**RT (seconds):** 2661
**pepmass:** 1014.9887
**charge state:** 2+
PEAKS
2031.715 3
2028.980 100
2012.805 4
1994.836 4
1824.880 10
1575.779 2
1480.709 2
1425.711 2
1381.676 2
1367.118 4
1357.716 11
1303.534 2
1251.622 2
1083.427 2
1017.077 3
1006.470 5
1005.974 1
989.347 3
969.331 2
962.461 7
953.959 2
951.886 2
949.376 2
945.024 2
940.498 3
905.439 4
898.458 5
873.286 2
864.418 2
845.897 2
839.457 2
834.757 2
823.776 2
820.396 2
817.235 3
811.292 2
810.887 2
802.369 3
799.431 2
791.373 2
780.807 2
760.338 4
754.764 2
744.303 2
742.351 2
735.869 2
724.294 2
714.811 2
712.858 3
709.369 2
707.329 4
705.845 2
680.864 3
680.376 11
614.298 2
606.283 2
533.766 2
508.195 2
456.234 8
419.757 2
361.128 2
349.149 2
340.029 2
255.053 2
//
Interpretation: GQNRPGVQTQGQATGSAWVS (prob. 90%)
Formula: C84H133N29O30 | Mass error: -7.1 ppm | Bond coverage: 9 of 19 | Observed mass: 2027.963 Da | Order not shown by the fragments: G1-R4, P5-V7, Q8-Q10, G11-Q12, S16-W18
Fragment matches: 2028.980 -> precursor, 1824.880 -> b_18, 456.234 -> b_4, 962.461 -> b_19²⁺, 1006.470 -> precursor-NH3²⁺, 707.329 -> y_7, 606.283 -> y_6, 1251.622 -> b_12, 709.369 -> b_7, 820.396 -> b_8-NH3, 533.766 -> b_10²⁺, 953.959 -> b_19-NH3²⁺, 1480.709 -> b_15, 810.887 -> b_17-H2O²⁺, 1005.974 -> precursor-H2O²⁺

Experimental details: Species of origin: Homo sapiens. Recorded for this sample: material: esophageal biopsy. Peptides were produced with trypsin as the protease. Tandem mass spectra were obtained on timsTOF Pro 2.